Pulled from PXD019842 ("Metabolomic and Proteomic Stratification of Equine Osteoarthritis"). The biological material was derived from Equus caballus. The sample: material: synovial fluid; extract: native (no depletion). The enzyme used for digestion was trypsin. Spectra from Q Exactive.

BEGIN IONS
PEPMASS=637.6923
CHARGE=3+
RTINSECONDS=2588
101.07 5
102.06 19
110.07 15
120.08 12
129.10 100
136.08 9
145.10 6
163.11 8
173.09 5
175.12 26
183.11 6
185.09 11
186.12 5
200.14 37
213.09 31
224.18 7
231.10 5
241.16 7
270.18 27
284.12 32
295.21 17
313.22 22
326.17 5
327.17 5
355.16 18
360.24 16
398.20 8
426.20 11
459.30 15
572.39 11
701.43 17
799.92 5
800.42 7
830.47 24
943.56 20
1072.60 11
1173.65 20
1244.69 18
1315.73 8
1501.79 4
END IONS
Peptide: AKLPDAAATELEELVGKR (prob. 99%)
PTMs: none | Chemical formula: C83H143N23O28 | Mass error: +4.1 ppm | Share of listed intensity explained: 72% | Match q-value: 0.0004 | Protein match: Vitamin D-binding protein (GC, F6T0P6) | Protein positions: 442-459 | Species: Equus caballus | Measured neutral mass: 1910.055 Da
Fragment matches: 175.12 y1; 360.24 y3; 459.30 y4; 572.39 y5; 701.43 y6; 830.47 y7; 943.56 y8; 1072.60 y9; 1173.65 y10; 1244.69 y11; 1315.73 y12; 1501.79 y14; 799.92 y15^2; 200.14 b2; 313.22 b3; 183.11 b2-17; 295.21 b3-18; 145.10 internal-AT-28; 173.09 internal-AT; 185.09 internal-PD-28; 186.12 internal-GK; 213.09 internal-PD; 231.10 internal-TE; 270.18 internal-LVG; 284.12 internal-PDA; 326.17 internal-LPD; 355.16 internal-PDAA; 426.20 internal-PDAAA; 102.06 immonium E; 800.42 y15^2 isotope